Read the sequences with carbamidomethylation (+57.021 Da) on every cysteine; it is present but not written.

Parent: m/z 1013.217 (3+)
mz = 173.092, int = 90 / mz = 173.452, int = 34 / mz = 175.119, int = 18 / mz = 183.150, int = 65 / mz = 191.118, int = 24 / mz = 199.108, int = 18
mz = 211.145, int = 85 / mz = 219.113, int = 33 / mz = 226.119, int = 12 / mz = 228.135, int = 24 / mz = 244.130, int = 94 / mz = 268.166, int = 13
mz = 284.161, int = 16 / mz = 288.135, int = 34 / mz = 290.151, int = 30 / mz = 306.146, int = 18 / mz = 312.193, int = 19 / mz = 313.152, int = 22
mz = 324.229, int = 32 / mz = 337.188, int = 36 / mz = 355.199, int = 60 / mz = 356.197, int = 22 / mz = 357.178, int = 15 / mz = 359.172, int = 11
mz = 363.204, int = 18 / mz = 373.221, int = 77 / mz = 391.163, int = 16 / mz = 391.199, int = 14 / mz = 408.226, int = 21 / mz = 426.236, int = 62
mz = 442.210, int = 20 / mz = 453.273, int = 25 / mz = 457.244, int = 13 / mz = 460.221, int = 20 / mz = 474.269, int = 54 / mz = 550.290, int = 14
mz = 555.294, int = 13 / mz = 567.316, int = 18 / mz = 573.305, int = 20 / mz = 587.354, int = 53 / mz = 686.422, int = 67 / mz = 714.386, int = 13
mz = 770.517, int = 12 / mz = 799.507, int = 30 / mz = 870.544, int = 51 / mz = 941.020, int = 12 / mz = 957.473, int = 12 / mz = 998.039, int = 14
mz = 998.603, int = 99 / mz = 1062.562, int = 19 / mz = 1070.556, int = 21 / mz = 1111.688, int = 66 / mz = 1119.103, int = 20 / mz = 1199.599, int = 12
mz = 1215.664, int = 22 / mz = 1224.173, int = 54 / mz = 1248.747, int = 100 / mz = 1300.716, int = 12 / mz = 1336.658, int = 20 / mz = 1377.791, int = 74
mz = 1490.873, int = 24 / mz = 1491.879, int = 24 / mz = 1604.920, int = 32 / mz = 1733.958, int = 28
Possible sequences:
1. TAAFSLPIIENFENLEHIQAIVLTPTR (99%)
Calculated monoisotopic mass: 3036.6284 Da
Bonds covered: 22 of 26
Protein: RNA helicase (HMPREF0397_1226, D5RDE1)
Residues: 60-86
Taxon: Fusobacterium nucleatum
Labelled peaks:
1248.75	y11
998.60	y9
244.13	b3
173.09	b2
211.15	int. LP
373.22	y3
1377.79	y12
686.42	y6
1111.69	y10
183.15	int. LP-CO
474.27	y4
1224.17	y21++
587.35	y5
870.54	y8
288.14	int. AFS-H2O
219.11	int. AF
1604.92	y14
324.23	int. LPI
799.51	y7
290.15	int. AAF
1733.96	y15
453.27	int. PIIE
1491.88	y13 isotope
1490.87	y13
191.12	int. AF-CO
228.14	int. NL
1215.66	y21-NH3++
356.20	y3-NH3
1119.10	y19++
460.22	b5-H2O
573.31	b6-H2O
312.19	int. LTP
1062.56	y18++
199.11	int. TP
306.15	int. AFS
363.20	a4
175.12	y1
567.32	int. PIIEN
391.16	int. ENF
357.18	int. IEN
998.04	y17++
391.20	b4
714.39	int. PIIENF
457.24	y4-NH3
226.12	b3-H2O
941.02	y16++

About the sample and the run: Material from Fusobacterium nucleatum subsp. nucleatum ATCC 23726 was analysed. Conditions of this sample: strain: ATCC 23726; material: cells; genome: NZ_CP028109.1. The enzyme used for digestion was trypsin. Instrument: Orbitrap Fusion; fragmentation: HCD.